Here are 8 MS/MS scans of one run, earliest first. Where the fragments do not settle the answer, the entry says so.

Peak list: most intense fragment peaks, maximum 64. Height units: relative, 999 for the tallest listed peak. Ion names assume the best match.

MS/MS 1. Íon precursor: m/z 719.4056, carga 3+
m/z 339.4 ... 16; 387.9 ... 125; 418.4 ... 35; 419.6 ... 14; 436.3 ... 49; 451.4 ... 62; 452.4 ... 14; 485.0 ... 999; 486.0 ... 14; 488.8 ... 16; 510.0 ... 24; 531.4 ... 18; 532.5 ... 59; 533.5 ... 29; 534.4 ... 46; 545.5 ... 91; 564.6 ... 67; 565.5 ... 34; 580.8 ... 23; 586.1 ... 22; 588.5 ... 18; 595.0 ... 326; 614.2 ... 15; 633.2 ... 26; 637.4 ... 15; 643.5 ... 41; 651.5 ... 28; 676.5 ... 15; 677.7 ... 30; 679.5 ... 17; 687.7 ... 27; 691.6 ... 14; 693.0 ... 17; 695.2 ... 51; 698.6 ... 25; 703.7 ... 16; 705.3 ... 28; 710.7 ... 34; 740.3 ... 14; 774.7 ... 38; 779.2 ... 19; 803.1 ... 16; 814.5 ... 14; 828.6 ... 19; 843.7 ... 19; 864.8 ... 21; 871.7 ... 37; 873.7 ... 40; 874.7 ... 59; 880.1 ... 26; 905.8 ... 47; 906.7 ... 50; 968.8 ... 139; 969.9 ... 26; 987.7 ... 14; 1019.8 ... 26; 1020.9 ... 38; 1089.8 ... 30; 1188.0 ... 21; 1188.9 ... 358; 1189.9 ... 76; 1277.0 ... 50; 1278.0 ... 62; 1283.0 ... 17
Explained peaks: 387.9 -> y4^2+, 451.4 -> y1, 452.4 -> y1 M+1, 485.0 -> y6^2+, 545.5 -> b7^2+, 595.0 -> b8^2+, 643.5 -> b9^2+, 677.7 -> y3, 774.7 -> y4, 871.7 -> y5, 968.8 -> y6, 969.9 -> y6 M+1, 1089.8 -> b7, 1188.9 -> b8, 1189.9 -> b8 M+1
Interpretation: [TMTpro]-HSQN[Deamidated]GFIVPPPPEK[TMTpro] (90%) / [TMTpro]-HSQ[Deamidated]NGFIVPPPPEK[TMTpro] (5%)
Source protein: Sorting nexin-1 (SNX1, Q13596) | Protein's organism: Homo sapiens | Residues the ladder does not order: H1-I7, P12-E13

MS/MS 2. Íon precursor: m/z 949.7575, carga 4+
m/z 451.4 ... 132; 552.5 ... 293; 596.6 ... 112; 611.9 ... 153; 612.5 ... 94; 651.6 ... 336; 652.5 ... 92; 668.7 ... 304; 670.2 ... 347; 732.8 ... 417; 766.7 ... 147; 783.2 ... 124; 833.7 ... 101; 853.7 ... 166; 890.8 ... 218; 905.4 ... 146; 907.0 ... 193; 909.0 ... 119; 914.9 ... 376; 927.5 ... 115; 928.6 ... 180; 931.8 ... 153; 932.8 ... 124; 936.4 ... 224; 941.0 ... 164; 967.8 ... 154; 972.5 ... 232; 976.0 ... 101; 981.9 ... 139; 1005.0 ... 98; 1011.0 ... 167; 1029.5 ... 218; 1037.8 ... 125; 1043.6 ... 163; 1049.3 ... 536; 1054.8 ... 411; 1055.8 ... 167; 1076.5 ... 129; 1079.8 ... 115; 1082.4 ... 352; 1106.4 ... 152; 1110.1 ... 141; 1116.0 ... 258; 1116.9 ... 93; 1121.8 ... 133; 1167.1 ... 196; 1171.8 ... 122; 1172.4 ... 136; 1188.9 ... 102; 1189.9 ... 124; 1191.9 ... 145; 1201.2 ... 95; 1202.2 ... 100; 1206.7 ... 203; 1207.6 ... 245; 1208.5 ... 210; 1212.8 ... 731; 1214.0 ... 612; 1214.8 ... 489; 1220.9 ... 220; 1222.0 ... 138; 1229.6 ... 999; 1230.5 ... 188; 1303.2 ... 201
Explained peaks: 451.4 -> y1, 552.5 -> y2, 596.6 -> y8^2+, 651.6 -> y3, 652.5 -> y3 M+1, 670.2 -> y9^2+, 766.7 -> y4, 853.7 -> y5, 967.8 -> y6, 1049.3 -> b22^3+, 1054.8 -> y7, 1055.8 -> y7 M+1, 1082.4 -> b23^3+, 1172.4 -> b15^2+, 1191.9 -> y8, 1220.9 -> b16-18^2+, 1229.6 -> b16^2+, 1303.2 -> b17^2+
Interpretation: [TMTpro]-ELK[TMTpro]EN[Deamidated]IQTTNYNTALDFHSNSDVTK[TMTpro] (30%) / [TMTpro]-ELK[TMTpro]ENIQTTNYNTALDFHSNSDVTK[TMTpro] isolated at M+1 (25%) / [TMTpro]-ELK[TMTpro]ENIQTTNYN[Deamidated]TALDFHSNSDVTK[TMTpro] (15%) / [TMTpro]-ELK[TMTpro]ENIQTTN[Deamidated]YNTALDFHSNSDVTK[TMTpro] (15%)
Source protein: Outer kinetochore KNL1 complex subunit KNL1 (KNL1, Q8NG31) | Protein's organism: Homo sapiens

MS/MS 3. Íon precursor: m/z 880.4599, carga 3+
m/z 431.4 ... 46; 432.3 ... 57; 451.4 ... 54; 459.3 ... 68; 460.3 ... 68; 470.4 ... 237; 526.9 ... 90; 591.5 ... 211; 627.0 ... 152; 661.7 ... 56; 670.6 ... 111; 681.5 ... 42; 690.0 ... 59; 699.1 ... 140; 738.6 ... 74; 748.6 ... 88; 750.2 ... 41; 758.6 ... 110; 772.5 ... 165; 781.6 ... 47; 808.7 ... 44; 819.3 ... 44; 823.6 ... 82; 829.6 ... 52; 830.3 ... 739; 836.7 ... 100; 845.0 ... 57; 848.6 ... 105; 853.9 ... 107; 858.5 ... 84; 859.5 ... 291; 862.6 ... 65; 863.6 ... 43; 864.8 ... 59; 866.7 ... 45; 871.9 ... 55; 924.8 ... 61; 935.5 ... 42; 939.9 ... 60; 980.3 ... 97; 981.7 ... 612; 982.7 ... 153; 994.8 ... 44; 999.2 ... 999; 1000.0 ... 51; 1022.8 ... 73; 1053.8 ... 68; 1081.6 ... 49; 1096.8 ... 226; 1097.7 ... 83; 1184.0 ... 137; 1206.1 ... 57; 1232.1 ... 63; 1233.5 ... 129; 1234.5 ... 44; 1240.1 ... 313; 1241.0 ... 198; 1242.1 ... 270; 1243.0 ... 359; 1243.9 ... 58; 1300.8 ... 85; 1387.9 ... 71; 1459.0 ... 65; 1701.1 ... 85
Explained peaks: 470.4 -> b3^2+, 526.9 -> b4^2+, 591.5 -> b5^2+, 627.0 -> b6^2+, 670.6 -> b7^2+, 681.5 -> y5, 699.1 -> b8^2+, 750.2 -> y18^3+, 772.5 -> b9^2+, 823.6 -> y7, 830.3 -> b10^2+, 858.5 -> b11^2+, 935.5 -> b13-18^2+, 980.3 -> b14^2+, 981.7 -> y9, 982.7 -> y9 M+1, 1053.8 -> b15^2+, 1184.0 -> b17^2+, 1233.5 -> b18^2+, 1300.8 -> y12
Interpretation: [TMTpro]-SK[TMTpro]DIEASGFN[Deamidated]GTAAFMEVR (98%)
Source protein: Rho GTPase-activating protein 30 (ARHGAP30, Q7Z6I6) | Protein's organism: Homo sapiens | Residues the ladder does not order: K2-D3, M16-E17

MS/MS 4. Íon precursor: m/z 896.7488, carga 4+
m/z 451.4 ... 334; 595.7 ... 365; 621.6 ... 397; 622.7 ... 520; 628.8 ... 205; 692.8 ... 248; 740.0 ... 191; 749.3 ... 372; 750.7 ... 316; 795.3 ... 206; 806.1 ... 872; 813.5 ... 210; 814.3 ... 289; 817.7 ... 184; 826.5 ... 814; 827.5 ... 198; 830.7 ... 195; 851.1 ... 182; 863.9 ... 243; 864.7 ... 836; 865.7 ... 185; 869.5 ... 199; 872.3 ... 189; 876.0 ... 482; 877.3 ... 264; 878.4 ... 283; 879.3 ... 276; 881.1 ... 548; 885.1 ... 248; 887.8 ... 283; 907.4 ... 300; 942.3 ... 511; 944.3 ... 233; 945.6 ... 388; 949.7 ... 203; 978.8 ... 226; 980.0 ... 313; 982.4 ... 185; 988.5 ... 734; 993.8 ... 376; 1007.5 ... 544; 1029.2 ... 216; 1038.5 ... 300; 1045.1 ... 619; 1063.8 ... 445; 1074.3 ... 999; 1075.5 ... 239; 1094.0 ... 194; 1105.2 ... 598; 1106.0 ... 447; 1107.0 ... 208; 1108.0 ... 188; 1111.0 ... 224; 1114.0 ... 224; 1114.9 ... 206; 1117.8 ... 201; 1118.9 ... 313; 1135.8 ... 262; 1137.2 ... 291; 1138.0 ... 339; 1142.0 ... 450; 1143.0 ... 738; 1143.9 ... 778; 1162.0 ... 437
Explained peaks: 451.4 -> y1, 621.6 -> y3, 692.8 -> b7^2+, 749.3 -> b8^2+, 750.7 -> y4, 826.5 -> b16^3+, 864.7 -> y5, 865.7 -> y5 M+1, 942.3 -> b11^2+, 993.8 -> y6, 1114.0 -> b14^2+, 1143.9 -> y17^2+
Interpretation: [TMTpro]-K[TMTpro]VSQMNSLEQELETIHLENEGLK[TMTpro] isolated at M+2 (60%) / [TMTpro]-K[TMTpro]VSQMN[Deamidated]SLEQELETIHLENEGLK[TMTpro] isolated at M+1 (25%) / [TMTpro]-K[TMTpro]VSQ[Deamidated]MNSLEQELETIHLENEGLK[TMTpro] isolated at M+1 (5%)
Source protein: Ninein (NIN, Q8N4C6) | Protein's organism: Homo sapiens

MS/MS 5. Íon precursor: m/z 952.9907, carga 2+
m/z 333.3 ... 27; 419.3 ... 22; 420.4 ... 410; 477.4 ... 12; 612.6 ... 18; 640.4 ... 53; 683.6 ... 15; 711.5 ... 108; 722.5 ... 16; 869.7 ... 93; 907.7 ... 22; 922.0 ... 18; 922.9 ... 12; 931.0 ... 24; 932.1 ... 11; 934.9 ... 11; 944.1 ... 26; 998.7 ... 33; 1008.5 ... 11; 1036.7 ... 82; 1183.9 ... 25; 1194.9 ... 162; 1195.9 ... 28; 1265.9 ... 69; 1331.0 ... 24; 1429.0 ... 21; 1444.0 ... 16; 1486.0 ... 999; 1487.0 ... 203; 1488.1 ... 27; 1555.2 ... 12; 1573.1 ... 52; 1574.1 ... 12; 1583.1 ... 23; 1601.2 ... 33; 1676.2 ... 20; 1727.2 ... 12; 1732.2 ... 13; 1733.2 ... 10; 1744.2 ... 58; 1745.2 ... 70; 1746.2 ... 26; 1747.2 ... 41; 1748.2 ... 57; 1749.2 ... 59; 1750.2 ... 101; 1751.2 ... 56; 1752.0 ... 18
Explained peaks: 333.3 -> y3, 420.4 -> b1, 612.6 -> a3, 640.4 -> b3, 711.5 -> b4, 722.5 -> y6, 869.7 -> y7, 907.7 -> b6, 944.1 -> prec-18^2+, 998.7 -> y8, 1036.7 -> b7, 1183.9 -> b8, 1194.9 -> y10, 1195.9 -> y10 M+1, 1265.9 -> y11, 1331.0 -> b9, 1429.0 -> y12, 1444.0 -> b10, 1486.0 -> y13, 1487.0 -> y13 M+1, 1573.1 -> b11, 1574.1 -> b11 M+1
Interpretation: [TMTpro]-N[Deamidated]GYAPVEFFLEGTR (95%)
Source protein: Dihydroxyacetone phosphate acyltransferase (GNPAT, O15228) | Protein's organism: Homo sapiens | Residues the ladder does not order: P5-V6, G12-R14

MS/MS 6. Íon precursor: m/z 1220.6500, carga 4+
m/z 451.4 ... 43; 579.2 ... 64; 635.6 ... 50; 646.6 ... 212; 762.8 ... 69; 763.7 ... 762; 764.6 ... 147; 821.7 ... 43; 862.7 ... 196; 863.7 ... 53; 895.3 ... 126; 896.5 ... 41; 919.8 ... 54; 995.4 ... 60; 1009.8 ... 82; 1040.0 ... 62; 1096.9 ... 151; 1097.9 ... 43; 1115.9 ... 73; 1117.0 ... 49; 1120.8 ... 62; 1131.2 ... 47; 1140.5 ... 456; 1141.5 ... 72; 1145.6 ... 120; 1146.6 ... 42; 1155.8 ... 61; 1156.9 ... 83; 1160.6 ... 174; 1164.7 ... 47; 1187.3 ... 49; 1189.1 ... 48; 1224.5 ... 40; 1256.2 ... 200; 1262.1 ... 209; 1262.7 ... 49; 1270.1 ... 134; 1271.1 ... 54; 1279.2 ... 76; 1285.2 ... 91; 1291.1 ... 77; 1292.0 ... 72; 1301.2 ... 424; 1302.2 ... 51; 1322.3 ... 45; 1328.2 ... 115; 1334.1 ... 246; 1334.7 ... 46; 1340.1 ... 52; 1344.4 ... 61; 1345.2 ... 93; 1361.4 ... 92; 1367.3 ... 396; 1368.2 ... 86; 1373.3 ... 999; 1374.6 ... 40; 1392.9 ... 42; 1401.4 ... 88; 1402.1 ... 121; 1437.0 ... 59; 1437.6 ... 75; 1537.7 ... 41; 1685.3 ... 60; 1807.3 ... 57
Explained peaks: 451.4 -> y1, 646.6 -> b3, 763.7 -> y4, 764.6 -> y4 M+1, 862.7 -> y5, 863.7 -> y5 M+1, 1009.8 -> y6, 1096.9 -> y7, 1097.9 -> y7 M+1, 1115.9 -> y15^2+, 1140.5 -> b19^2+, 1156.9 -> b8, 1270.1 -> b9, 1271.1 -> b9 M+1, 1301.2 -> y19^2+, 1344.4 -> y20^2+, 1401.4 -> y21^2+, 1437.0 -> y22^2+, 1685.3 -> b27^2+
Interpretation: [TMTpro]-ELVPDQAVISDSTFSLANSPGSESVTK[TMTpro]DDALSFVPSQK[TMTpro] isolated at M+1 (75%) / [TMTpro]-ELVPDQAVISDSTFSLAN[Deamidated]SPGSESVTK[TMTpro]DDALSFVPSQK[TMTpro] (10%)
Source protein: A-kinase anchor protein 13 (AKAP13, Q12802) | Protein's organism: Homo sapiens

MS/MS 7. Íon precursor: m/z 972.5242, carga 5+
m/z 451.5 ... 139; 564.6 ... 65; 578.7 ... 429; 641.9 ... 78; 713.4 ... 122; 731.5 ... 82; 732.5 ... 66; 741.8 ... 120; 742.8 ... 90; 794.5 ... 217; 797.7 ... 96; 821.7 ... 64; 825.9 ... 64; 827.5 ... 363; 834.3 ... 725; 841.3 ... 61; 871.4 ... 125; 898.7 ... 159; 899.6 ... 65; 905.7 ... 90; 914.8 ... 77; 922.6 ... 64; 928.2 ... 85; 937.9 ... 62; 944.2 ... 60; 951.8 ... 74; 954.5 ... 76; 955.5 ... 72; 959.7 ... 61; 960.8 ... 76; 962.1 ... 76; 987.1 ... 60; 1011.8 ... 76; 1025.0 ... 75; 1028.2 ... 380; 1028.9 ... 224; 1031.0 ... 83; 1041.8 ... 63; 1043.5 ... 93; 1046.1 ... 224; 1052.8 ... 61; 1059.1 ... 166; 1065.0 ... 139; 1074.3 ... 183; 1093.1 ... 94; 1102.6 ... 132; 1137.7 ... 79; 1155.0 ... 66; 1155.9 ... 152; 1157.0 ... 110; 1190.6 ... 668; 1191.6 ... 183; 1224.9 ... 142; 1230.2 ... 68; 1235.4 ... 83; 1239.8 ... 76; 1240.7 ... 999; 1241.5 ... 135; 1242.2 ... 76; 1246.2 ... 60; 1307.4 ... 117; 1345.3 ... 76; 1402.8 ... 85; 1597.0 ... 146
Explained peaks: 451.5 -> y1, 578.7 -> y9^2+, 797.7 -> b9^2+, 834.3 -> y14^2+, 871.4 -> b10^2+, 898.7 -> y15^2+, 905.7 -> b3-18, 914.8 -> b11^2+, 1028.2 -> b13^2+, 1041.8 -> y8-17, 1137.7 -> y9-18, 1155.9 -> y9, 1157.0 -> y9 M+1, 1240.7 -> b17^2+
Interpretation: [TMTpro]-GK[TMTpro]EIDLESIFSLNPDLVPDEEIEPSPETPPPPASSAK[TMTpro] isolated at M+1 (85%)
Source protein: Kinesin-like protein KIF2A (KIF2A, O00139) | Protein's organism: Homo sapiens | Residues the ladder does not order: G1-I9, L12-N13, P14-V17, P18-I22, P24-T28, P29-A36

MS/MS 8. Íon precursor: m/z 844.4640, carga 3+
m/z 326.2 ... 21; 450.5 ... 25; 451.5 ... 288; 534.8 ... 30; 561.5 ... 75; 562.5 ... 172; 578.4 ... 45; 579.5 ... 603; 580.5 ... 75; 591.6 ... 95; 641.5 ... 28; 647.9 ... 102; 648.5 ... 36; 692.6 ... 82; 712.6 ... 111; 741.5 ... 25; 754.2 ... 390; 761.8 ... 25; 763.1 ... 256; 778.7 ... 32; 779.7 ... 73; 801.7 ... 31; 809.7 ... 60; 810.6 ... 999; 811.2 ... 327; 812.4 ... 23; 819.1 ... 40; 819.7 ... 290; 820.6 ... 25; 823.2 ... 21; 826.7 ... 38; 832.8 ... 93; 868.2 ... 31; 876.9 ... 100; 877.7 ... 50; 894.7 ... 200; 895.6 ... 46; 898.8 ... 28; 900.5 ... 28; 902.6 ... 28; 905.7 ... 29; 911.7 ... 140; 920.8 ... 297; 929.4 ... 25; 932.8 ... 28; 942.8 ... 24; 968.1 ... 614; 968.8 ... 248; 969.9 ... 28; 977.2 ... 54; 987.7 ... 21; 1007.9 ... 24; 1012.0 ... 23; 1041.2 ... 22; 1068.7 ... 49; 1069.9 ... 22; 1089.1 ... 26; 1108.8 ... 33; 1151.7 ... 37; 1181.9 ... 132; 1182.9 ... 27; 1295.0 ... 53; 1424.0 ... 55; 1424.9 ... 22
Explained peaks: 451.5 -> y1, 561.5 -> y2-18, 562.5 -> y2-17, 579.5 -> y2, 580.5 -> y2 M+1, 591.6 -> b8^2+, 647.9 -> b9^2+, 648.5 -> b3, 692.6 -> y3, 712.6 -> b10^2+, 754.2 -> b11-18^2+, 763.1 -> b11^2+, 779.7 -> y4, 810.6 -> b12-18^2+, 819.7 -> b12^2+, 868.2 -> b13-18^2+, 876.9 -> b13^2+, 894.7 -> y5, 895.6 -> y5 M+1, 911.7 -> b14-18^2+, 920.8 -> b14^2+, 942.8 -> y14^2+, 968.1 -> b15-18^2+, 977.2 -> b15^2+, 1007.9 -> y6, 1041.2 -> b16^2+, 1068.7 -> b7, 1069.9 -> b7 M+1, 1108.8 -> y7, 1181.9 -> b8, 1182.9 -> b8 M+1
Interpretation: [TMTpro]-VEN[Deamidated]GAEYILETIDSLQK[TMTpro] (95%)
Source protein: SH2B adapter protein 2 (SH2B2, O14492) | Protein's organism: Homo sapiens | Residues the ladder does not order: V1-N3, G4-Y7

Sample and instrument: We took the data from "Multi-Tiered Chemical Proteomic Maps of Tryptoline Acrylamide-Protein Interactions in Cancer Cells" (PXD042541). The sample originates from Homo sapiens. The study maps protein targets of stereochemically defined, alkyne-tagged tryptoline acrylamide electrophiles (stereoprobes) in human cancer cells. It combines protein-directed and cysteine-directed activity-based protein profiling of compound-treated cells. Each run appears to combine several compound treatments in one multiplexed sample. The proteins underwent trypsin digestion. Which fragmentation method? CID. Expect fragment mass errors of up to 0.5 m/z.